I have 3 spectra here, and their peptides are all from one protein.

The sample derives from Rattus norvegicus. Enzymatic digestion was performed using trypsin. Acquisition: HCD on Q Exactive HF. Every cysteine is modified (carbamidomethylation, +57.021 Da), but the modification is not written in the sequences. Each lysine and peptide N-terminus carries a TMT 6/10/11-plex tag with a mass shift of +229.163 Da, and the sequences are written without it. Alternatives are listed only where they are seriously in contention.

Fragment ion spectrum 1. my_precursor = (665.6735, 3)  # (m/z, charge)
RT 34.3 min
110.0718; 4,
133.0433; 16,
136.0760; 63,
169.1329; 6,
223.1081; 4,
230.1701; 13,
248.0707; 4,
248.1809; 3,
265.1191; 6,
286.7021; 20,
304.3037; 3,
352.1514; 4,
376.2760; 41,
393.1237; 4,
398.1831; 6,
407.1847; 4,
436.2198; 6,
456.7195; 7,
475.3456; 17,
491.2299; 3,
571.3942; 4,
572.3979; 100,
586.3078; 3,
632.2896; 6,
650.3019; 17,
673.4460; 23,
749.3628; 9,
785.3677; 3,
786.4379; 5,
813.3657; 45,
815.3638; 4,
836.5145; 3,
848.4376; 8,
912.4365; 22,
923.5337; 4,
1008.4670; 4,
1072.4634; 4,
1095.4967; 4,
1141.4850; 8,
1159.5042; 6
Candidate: M(ox)DGTYVCSYTPVK
How sure: 99%
Annotation: y3 572.3979; Imm-Y 136.0760; b5 813.3657; y1 376.2760; y4 673.4460; b6 912.4365; y3 2+ 286.7021; y2 475.3456; b4 650.3019; Imm-C(cam) 133.0433; tag ion 230.1701; b5-CH4SO 749.3628; b6-CH4SO 848.4376; b8-H2O 1141.4850; b4-H2O 632.2896; b8 1159.5042; int. TY 265.1191; int. CS 248.0707; y6 923.5337; int. SYT 352.1514; b7 1072.4634; b7-CH4SO 1008.4670; b8-CH4SO 1095.4967; y5 836.5145; a5 785.3677; b4-CH4SO 586.3078

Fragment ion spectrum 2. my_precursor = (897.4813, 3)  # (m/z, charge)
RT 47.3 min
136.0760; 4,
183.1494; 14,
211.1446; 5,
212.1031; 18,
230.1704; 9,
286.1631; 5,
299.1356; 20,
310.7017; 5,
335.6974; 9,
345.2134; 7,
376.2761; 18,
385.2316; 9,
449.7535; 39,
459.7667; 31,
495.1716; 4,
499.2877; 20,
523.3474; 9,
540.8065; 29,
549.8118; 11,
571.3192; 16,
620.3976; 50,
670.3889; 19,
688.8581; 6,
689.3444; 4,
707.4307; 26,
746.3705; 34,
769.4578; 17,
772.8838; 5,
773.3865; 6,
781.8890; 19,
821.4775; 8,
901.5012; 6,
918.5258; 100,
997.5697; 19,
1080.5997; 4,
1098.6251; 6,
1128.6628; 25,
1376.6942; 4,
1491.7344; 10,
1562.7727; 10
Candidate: GFHVVEVTYDDAPIPNSPFK
How sure: 99%
Annotation: y6 918.5258; y3 620.3976; b6 2+ 449.7535; b11 2+ 746.3705; y6 2+ 459.7667; b8-H2O 2+ 540.8065; y4 707.4307; y8 1128.6628; int. PNS 299.1356; b7 2+ 499.2877; b12 2+ 781.8890; b4 670.3889; b7 997.5697; int. PN 212.1031; y1 376.2761; b5 769.4578; b3 571.3192; int. PI-CO 183.1494; b8 2+ 549.8118; b11 1491.7344; b12 1562.7727; tag ion 230.1704; b4 2+ 335.6974; b5 2+ 385.2316; y2 523.3474; y5 821.4775; y4-H2O 2+ 345.2134; b8 1098.6251; b12-H2O 2+ M+1 773.3865; b10 2+ 688.8581; y6-NH3 901.5012; y3 2+ 310.7017; int. PI 211.1446; b3 2+ 286.1631; b12-H2O 2+ 772.8838; int. TYDD 495.1716; Imm-Y 136.0760; b8-H2O 1080.5997

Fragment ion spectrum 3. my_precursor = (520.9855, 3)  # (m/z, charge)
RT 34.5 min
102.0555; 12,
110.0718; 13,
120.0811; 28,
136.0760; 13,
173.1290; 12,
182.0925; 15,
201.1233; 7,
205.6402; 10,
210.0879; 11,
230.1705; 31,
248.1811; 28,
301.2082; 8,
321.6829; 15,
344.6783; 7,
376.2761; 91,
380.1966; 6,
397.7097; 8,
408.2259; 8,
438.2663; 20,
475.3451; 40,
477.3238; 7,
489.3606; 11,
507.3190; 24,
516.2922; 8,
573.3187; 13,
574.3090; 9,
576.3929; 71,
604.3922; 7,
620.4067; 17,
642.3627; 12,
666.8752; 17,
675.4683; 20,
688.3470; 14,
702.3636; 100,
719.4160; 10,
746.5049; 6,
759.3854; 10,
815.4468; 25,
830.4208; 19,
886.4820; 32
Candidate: AAGSGELAVTVK
How sure: 99%
Annotation: b6 702.3636; y1 376.2761; y3 576.3929; y2 475.3451; b8 886.4820; tag ion 230.1705; b7 815.4468; y4 675.4683; b5 573.3187; int. VT-CO 173.1290; Imm-E 102.0555; b1 301.2082; int. VT 201.1233; y5 746.5049
Apparently also in the isolation window: ETNNAAIIMK, 3+, precursor 521.64. Ions: y2 507.3190; b3 574.3090; b4 688.3470; b5 759.3854; b6 830.4208

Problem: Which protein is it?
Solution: Filamin B (Flnb, A0A0G2JXT8).